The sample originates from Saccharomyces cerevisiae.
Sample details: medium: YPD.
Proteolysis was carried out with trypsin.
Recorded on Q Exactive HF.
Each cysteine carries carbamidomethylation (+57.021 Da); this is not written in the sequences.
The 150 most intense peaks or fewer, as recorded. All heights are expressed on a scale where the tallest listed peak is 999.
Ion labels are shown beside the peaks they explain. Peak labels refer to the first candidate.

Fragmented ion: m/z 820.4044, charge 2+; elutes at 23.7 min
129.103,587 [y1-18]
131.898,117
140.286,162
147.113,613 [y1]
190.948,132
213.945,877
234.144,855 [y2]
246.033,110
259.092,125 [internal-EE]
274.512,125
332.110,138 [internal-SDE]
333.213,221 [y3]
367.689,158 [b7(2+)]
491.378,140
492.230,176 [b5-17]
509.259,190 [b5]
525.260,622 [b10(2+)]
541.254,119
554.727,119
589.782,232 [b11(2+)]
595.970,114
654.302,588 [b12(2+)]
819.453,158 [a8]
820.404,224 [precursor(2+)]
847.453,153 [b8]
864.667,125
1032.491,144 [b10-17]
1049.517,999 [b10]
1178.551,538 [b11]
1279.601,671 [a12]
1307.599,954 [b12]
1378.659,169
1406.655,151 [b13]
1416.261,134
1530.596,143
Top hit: TGGHRPQISDEEVSK, probability 50%; or TGGHRPQLSDEEVSK, probability 50%
Neutral mass: 1638.794 Da